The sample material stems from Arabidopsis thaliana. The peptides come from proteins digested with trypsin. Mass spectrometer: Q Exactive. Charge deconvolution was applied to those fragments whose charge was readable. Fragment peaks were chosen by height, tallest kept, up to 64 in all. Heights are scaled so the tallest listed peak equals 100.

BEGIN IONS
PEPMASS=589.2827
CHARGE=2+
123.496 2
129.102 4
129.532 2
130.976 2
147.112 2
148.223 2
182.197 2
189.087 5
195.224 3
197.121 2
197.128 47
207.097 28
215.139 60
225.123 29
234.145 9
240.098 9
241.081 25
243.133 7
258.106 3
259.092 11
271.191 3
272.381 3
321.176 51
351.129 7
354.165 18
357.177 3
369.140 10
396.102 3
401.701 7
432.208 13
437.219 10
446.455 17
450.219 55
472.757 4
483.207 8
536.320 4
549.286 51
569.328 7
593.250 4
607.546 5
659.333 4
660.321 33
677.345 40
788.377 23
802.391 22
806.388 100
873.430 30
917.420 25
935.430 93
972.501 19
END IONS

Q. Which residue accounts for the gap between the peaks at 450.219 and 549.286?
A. Observed difference: 99.067. Matching residue: valine (V). Residue mass: 99.068.

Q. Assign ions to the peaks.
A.
147.112,y1 +K
234.145,y2 +S
321.176,y3 +S
450.219,y4 +E
549.286,y5 +V
677.345,y6 +Q
806.388,y7 +E
935.430,y8 +E
243.133,b2 +EL
129.102,y1-H2O
432.208,y4-H2O
659.333,y6-H2O
660.321,y6-NH3
788.377,y7-H2O
917.420,y8-H2O
225.123,b2-H2O
354.165,b3-H2O
483.207,b4-H2O
215.139,a2
240.098,internal EQ-H2O
241.081,internal EE-H2O
258.106,internal EQ
259.092,internal EE
357.177,internal EQV

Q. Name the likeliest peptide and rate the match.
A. ELEEQVESSK
Estimated confidence: 99%

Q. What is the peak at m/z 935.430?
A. The peak at m/z 935.430 is the ion y8, which here means the last 8 residues (EEQVESSK), charge 1+.

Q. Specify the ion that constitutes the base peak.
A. Peak at m/z 806.388, assigned y7: the last 7 residues (EQVESSK), charge 1+.

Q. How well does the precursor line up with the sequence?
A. m/z calculated: 589.2828. Resulting error: -0.1 ppm.

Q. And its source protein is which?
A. COP1-interactive protein 1 (CIP1, F4JZY1), residues 527 to 536; number of other genes with the same peptide: 4.